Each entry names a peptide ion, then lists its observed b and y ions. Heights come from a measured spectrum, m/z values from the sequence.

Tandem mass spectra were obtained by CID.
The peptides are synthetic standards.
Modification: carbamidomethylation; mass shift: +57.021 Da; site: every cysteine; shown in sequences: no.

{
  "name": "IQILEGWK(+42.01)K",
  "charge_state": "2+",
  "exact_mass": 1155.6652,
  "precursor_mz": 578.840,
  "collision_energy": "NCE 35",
  "mz": [915.530, 802.446, 242.150, 560.319, 689.362, 355.234, 840.461, 317.218, 468.318, 597.361, 503.298, 522.298, 654.382, 458.269, 1043.588],
  "intensity": [100, 60, 46, 46, 38, 33, 20, 18, 16, 14, 9, 6, 5, 2, 2],
  "ann": ["y(7)+", "y(6)+", "b(2)+", "y(4)+", "y(5)+", "b(3)+", "b(7)+", "y(2)+", "b(4)+", "b(5)+", "y(3)+", "y(8)++", "b(6)+", "y(7)++", "y(8)+"]
}

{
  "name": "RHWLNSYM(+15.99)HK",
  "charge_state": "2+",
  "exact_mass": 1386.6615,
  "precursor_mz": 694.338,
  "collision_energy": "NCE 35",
  "mz": [621.285, 1104.504, 957.469, 1241.563, 284.172, 552.756, 593.331, 594.270, 681.302, 707.374, 1094.509, 1231.568, 616.287, 795.345],
  "intensity": [100, 75, 50, 38, 25, 25, 25, 25, 25, 25, 25, 25, 12, 12],
  "ann": ["b(9)++", "b(8)+", "b(7)+", "b(9)+", "y(2)+", "b(8)++", "b(4)+", "y(4)+", "y(5)+", "b(5)+", "y(8)+", "y(9)+", "y(9)++", "y(6)+"]
}

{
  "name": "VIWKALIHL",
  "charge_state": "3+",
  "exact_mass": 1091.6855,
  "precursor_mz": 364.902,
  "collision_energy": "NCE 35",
  "mz": [440.774, 497.316, 213.160, 481.303, 566.366, 382.245, 299.689, 356.231, 495.329],
  "intensity": [100, 21, 13, 3, 3, 2, 1, 1, 1],
  "ann": ["y(7)++", "y(8)++", "b(2)+", "b(8)++", "y(5)+", "y(3)+", "b(5)++", "b(6)++", "y(4)+"]
}

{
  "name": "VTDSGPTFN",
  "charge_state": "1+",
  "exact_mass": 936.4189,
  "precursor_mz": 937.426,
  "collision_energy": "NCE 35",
  "mz": [805.373, 478.230, 622.283, 535.251, 737.310, 658.304, 460.204, 403.182, 838.358],
  "intensity": [100, 23, 18, 16, 13, 10, 3, 2, 2],
  "ann": ["b(8)+", "y(4)+", "y(6)+", "y(5)+", "y(7)+", "b(7)+", "b(5)+", "b(4)+", "y(8)+"]
}

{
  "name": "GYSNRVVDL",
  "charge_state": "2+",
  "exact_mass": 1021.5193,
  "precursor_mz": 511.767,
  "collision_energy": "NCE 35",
  "mz": [776.405, 446.220, 247.129, 677.337, 445.266, 802.442, 483.256, 891.432, 346.197, 578.268, 221.092, 388.706, 401.725, 715.410, 308.124, 601.367],
  "intensity": [100, 62, 57, 26, 23, 23, 16, 16, 11, 8, 6, 6, 5, 4, 3, 2],
  "ann": ["b(7)+", "b(8)++", "y(2)+", "b(6)+", "y(4)+", "y(7)+", "y(8)++", "b(8)+", "y(3)+", "b(5)+", "b(2)+", "b(7)++", "y(7)++", "y(6)+", "b(3)+", "y(5)+"]
}

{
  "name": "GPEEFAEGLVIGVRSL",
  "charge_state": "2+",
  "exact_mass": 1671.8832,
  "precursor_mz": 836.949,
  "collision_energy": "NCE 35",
  "mz": [531.325, 644.409, 1142.573, 1029.489, 913.583, 743.477, 727.886, 1298.663, 375.235, 1042.625, 930.420, 1113.663, 771.402, 760.315, 474.303, 1260.731, 856.561, 1199.594, 631.272, 560.235, 413.167, 817.336, 1389.774, 808.438, 284.124, 695.390, 1454.764],
  "intensity": [100, 86, 66, 56, 49, 46, 43, 39, 32, 29, 26, 26, 25, 20, 13, 12, 11, 11, 10, 6, 5, 5, 4, 3, 2, 2, 1],
  "ann": ["y(5)+", "y(6)+", "b(11)+", "b(10)+", "y(9)+", "y(7)+", "b(14)++", "b(13)+", "y(3)+", "y(10)+", "b(9)+", "y(11)+", "b(15)++", "b(7)+", "y(4)+", "y(12)+", "y(8)+", "b(12)+", "b(6)+", "b(5)+", "b(4)+", "b(8)+", "y(13)+", "y(15)++", "b(3)+", "y(13)++", "b(14)+"]
}

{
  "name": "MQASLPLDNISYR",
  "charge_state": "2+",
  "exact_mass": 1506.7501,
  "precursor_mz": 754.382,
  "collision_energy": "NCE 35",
  "mz": [977.505, 531.260, 1248.658, 1177.621, 1090.589, 425.214, 856.423, 652.341, 331.143, 589.314, 688.862, 260.106, 418.175, 624.833, 767.368, 489.256, 538.298, 741.396, 880.452, 1083.550, 1333.646, 338.182, 440.730, 545.798],
  "intensity": [100, 14, 13, 9, 8, 7, 7, 6, 5, 5, 5, 4, 4, 4, 4, 2, 2, 2, 2, 2, 2, 1, 1, 1],
  "ann": ["y(8)+", "b(5)+", "y(11)+", "y(10)+", "y(9)+", "y(3)+", "b(8)+", "y(5)+", "b(3)+", "y(10)++", "y(12)++", "b(2)+", "b(4)+", "y(11)++", "y(6)+", "y(8)++", "y(4)+", "b(7)+", "y(7)+", "b(10)+", "b(12)+", "y(2)+", "y(7)++", "y(9)++"]
}

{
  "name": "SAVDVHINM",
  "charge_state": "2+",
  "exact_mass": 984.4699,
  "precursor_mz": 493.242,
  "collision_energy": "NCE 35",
  "mz": [827.408, 728.340, 414.208, 836.426, 159.076, 418.717, 613.313, 258.145, 472.240, 514.244, 722.383, 373.172, 150.058, 609.299, 264.101, 377.185, 449.726, 361.695, 898.445],
  "intensity": [100, 78, 57, 34, 29, 25, 22, 21, 21, 21, 19, 15, 9, 9, 8, 7, 6, 2, 1],
  "ann": ["y(7)+", "y(6)+", "y(7)++", "b(8)+", "b(2)+", "b(8)++", "y(5)+", "b(3)+", "b(5)+", "y(4)+", "b(7)+", "b(4)+", "y(1)+", "b(6)+", "y(2)+", "y(3)+", "y(8)++", "b(7)++", "y(8)+"]
}

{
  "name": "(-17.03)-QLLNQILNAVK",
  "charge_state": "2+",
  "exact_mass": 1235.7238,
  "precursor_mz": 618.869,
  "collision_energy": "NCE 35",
  "mz": [506.811, 1090.625, 544.345, 693.393, 431.261, 806.477, 657.429, 580.309, 991.557, 785.488, 899.531, 450.269, 317.218, 246.181, 452.250, 338.207, 920.520, 563.353, 393.248],
  "intensity": [100, 58, 56, 55, 48, 38, 35, 33, 23, 15, 13, 12, 11, 7, 7, 5, 5, 4, 2],
  "ann": ["y(9)++", "b(10)+", "y(5)+", "b(6)+", "y(4)+", "b(7)+", "y(6)+", "b(5)+", "b(9)+", "y(7)+", "y(8)+", "y(8)++", "y(3)+", "y(2)+", "b(4)+", "b(3)+", "b(8)+", "y(10)++", "y(7)++"]
}

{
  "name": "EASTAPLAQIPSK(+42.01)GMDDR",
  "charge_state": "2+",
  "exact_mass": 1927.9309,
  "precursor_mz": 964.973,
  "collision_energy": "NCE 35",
  "mz": [947.425, 1469.742, 735.375, 1060.509, 1188.568, 1259.605, 593.235, 982.520, 770.893, 864.933, 1336.711, 460.204, 869.436, 900.451, 741.378, 850.372, 594.788, 821.417, 877.917, 1079.573, 1372.689, 1540.779, 670.341, 763.340, 1166.605],
  "intensity": [100, 33, 21, 20, 13, 10, 9, 9, 5, 5, 5, 4, 4, 4, 3, 3, 2, 2, 2, 2, 2, 2, 1, 1, 1],
  "ann": ["y(8)+", "y(13)+", "y(13)++", "y(9)+", "y(10)+", "y(11)+", "y(5)+", "b(10)+", "y(14)++", "y(16)++", "b(13)+", "b(5)+", "b(9)+", "y(17)++", "b(8)+", "y(7)+", "y(10)++", "y(15)++", "b(17)++", "b(11)+", "y(12)+", "y(14)+", "b(7)+", "y(6)+", "b(12)+"]
}

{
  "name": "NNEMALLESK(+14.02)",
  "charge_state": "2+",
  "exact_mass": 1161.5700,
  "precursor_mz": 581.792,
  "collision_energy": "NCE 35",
  "mz": [805.449, 674.408, 934.491, 490.287, 603.371, 358.136, 377.203, 229.093, 489.176, 248.160, 560.213, 673.297, 524.771, 915.424, 786.381, 1002.456, 467.749],
  "intensity": [100, 85, 76, 50, 49, 42, 34, 31, 23, 22, 18, 17, 14, 13, 12, 3, 2],
  "ann": ["y(7)+", "y(6)+", "y(8)+", "y(4)+", "y(5)+", "b(3)+", "y(3)+", "b(2)+", "b(4)+", "y(2)+", "b(5)+", "b(6)+", "y(9)++", "b(8)+", "b(7)+", "b(9)+", "y(8)++"]
}